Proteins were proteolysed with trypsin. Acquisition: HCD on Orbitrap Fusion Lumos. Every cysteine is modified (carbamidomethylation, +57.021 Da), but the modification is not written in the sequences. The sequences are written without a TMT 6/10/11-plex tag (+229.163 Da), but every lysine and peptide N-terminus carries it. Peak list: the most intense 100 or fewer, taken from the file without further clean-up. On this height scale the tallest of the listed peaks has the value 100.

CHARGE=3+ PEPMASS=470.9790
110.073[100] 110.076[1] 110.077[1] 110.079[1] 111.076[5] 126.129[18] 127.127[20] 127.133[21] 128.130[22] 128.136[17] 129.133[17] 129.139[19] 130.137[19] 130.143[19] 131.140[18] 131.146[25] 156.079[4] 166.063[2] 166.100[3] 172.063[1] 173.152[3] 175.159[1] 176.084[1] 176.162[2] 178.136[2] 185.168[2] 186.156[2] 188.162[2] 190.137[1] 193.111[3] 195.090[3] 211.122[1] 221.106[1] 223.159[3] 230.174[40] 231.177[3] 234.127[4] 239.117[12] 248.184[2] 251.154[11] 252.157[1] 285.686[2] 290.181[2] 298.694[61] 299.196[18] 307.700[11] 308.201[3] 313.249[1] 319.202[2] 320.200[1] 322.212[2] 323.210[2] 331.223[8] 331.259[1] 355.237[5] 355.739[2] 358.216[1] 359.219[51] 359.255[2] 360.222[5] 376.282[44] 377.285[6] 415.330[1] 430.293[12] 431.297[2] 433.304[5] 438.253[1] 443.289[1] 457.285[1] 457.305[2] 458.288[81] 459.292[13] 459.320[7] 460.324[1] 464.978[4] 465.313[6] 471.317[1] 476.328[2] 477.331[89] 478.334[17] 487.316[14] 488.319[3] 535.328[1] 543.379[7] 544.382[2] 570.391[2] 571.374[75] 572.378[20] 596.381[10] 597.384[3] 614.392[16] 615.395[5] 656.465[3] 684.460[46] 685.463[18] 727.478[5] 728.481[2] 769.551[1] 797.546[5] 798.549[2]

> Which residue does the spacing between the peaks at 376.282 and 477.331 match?
The two peaks differ by 101.049; this matches threonine (T), residue mass 101.048.

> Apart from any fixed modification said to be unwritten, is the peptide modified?
No, none.

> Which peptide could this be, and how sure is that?
EVILLHTK 99%

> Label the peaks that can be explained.
110.073 imm(H)
477.331 y2+
458.288 b2+
571.374 b3+
298.694 y3-H2O++
359.219 b1+
684.460 b4+
376.282 y1+
230.174 cleaved tag
131.146 tag reporter
128.130 tag reporter
127.133 tag reporter
127.127 tag reporter
572.378 b3+ iso1
129.139 tag reporter
130.137 tag reporter
130.143 tag reporter
685.463 b4+ iso1
126.129 tag reporter
131.140 tag reporter
299.196 y3-H2O++ iso1
129.133 tag reporter
478.334 y2+ iso1
128.136 tag reporter
614.392 y3+
459.292 b2+ iso1
430.293 a2+
239.117 internal HT
307.700 y3++
251.154 internal LH
596.381 y3-H2O+
331.223 a1+
543.379 a3+
459.320 y2-H2O+
465.313 precursor-H2O+++ iso1
377.285 y1+ iso1
355.237 y4-H2O++
797.546 b5+
360.222 b1+ iso1
615.395 y3+ iso1
727.478 y4+
464.978 precursor-H2O+++
308.201 y3++ iso1
231.177 cleaved tag iso1
597.384 y3-H2O+ iso1
656.465 a4+
223.159 internal LH-CO
798.549 b5+ iso1
355.739 y4-H2O++ iso1
544.382 a3+ iso1
728.481 y4+ iso1
431.297 a2+ iso1
359.255 y1-NH3+
221.106 internal HT-H2O
211.122 internal HT-CO
460.324 y2-H2O+ iso1
252.157 internal LH iso1
769.551 a5+

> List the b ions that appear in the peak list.
b1, b2, b3, b4 and b5.

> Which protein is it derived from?
Oligopeptide/dipeptide ABC transporter, ATPase subunit (Dhaf_3018, B8FZY0), residues 116 to 123.

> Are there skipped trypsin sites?
Zero.

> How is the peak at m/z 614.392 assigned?
The peak at m/z 614.392 belongs to y3+, i.e. the last 3 residues (HTK), charge 1+.